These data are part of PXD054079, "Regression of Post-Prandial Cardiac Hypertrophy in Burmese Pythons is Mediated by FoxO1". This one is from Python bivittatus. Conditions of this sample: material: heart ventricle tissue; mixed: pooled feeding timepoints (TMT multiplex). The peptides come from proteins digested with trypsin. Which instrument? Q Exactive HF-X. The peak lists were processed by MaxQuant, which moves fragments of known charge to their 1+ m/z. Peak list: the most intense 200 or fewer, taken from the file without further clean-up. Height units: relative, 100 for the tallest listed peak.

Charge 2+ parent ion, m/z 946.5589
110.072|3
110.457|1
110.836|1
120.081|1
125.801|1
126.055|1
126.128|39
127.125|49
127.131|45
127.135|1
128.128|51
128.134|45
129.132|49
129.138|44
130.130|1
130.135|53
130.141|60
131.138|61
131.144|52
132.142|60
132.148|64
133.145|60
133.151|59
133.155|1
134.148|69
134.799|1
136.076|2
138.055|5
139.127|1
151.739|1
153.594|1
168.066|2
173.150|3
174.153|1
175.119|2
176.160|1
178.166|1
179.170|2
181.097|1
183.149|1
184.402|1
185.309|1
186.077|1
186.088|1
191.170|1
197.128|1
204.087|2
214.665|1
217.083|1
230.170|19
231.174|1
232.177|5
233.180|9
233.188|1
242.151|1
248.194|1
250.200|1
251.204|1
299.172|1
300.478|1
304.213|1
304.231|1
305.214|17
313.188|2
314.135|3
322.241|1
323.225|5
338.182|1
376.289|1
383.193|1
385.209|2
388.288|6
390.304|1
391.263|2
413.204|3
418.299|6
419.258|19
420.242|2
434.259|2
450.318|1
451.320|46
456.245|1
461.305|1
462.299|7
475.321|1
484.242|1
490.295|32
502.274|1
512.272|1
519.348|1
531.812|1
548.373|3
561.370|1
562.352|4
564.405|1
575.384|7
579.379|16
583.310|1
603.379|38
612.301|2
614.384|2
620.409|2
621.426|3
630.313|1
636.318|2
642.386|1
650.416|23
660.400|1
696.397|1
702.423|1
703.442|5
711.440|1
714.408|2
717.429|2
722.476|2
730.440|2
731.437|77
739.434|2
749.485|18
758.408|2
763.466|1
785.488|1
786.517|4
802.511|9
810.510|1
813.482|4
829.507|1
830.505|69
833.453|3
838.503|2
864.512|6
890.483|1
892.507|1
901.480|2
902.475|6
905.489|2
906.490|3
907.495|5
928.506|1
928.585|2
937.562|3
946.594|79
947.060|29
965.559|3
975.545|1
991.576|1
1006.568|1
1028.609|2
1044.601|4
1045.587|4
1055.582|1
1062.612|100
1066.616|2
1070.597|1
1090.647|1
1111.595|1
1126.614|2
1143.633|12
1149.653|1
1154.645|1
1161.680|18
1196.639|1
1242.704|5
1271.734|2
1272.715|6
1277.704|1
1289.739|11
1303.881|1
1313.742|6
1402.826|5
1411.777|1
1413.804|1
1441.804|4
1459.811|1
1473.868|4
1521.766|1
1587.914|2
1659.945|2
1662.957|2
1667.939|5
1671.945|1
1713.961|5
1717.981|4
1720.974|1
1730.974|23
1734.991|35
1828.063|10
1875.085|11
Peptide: (tmtpro)-NAIQVPTDVAQK(tmtpro)
Confidence in the match: 0.99
PTMs: a TMTpro tag on the N-terminus and a TMTpro tag on K12 | Protein: small monomeric GTPase (RAB33B, A0A9F2QY86) | Organism: Python bivittatus | Precursor neutral mass: 1891.103 Da | Residues the ladder does not order: none
Ion assignments: 451.320 y1 +K(tmtpro) | 579.379 y2 +Q | 650.416 y3 +A | 749.485 y4 +V | 864.512 y5 +D | 965.559 y6 +T | 1062.612 y7 +P | 531.812 y7++ | 1161.680 y8 +V | 1289.739 y9 +Q | 1402.826 y10 +I | 1473.868 y11 +A | 419.258 b1 +(tmtpro)-N | 490.295 b2 +A | 603.379 b3 +I | 731.437 b4 +Q | 830.505 b5 +V | 1028.609 b7 +PT | 1143.633 b8 +D | 1242.704 b9 +V | 1313.742 b10 +A | 1441.804 b11 +Q | 561.370 y2-H2O | 562.352 y2-NH3 | 1044.601 y7-H2O | 1045.587 y7-NH3 | 1271.734 y9-H2O | 1272.715 y9-NH3 | 714.408 b4-NH3 | 813.482 b5-NH3 | 1126.614 b8-NH3 | 391.263 a1 | 462.299 a2 | 575.384 a3 | 703.442 a4 | 802.511 a5 | 1413.804 a11 | 937.562 p-H2O++ | 197.128 internal-VP | 217.083 internal-TD | 242.151 internal-IQ | 299.172 internal-VAQ | 313.188 internal-AIQ | 314.135 internal-PTD | 413.204 internal-VPTD | 484.242 internal-PTDVA | 612.301 internal-PTDVAQ | 305.214 whole tag | 126.128 reporter | 127.125 reporter | 127.131 reporter | 127.135 reporter | 128.128 reporter | 128.134 reporter | 129.132 reporter | 129.138 reporter | 130.130 reporter | 130.135 reporter | 130.141 reporter | 131.138 reporter | 131.144 reporter | 132.142 reporter | 132.148 reporter | 133.145 reporter | 133.151 reporter | 133.155 reporter | 134.148 reporter